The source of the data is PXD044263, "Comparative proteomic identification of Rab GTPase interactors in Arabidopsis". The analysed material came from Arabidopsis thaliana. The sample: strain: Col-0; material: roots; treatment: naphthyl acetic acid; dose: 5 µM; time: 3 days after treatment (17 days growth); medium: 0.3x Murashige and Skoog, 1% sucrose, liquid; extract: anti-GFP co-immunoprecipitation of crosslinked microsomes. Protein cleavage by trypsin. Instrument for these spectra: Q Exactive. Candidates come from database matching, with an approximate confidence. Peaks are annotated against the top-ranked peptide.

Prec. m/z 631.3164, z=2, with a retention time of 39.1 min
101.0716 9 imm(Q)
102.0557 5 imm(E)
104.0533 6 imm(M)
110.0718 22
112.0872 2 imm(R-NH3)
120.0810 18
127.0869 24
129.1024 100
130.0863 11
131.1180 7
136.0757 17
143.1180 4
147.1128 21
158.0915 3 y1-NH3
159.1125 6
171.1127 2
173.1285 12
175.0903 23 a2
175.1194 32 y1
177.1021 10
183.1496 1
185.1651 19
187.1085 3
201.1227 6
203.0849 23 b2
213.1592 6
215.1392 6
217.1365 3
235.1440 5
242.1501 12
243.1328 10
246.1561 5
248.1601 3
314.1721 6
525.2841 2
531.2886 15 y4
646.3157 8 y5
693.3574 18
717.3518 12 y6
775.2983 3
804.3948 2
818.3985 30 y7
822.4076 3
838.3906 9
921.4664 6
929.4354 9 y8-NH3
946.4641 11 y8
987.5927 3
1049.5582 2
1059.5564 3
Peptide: AMLQTADEQVR - 99%
Mods: none | Elemental formula: C51H88N16O19S | Intensity explained: 32% | Backbone bonds with an ion: 7 of 10 | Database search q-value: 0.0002 | Measured neutral mass: 1260.618 Da | Order not fixed by the main ion series: A1-M2, E8-V10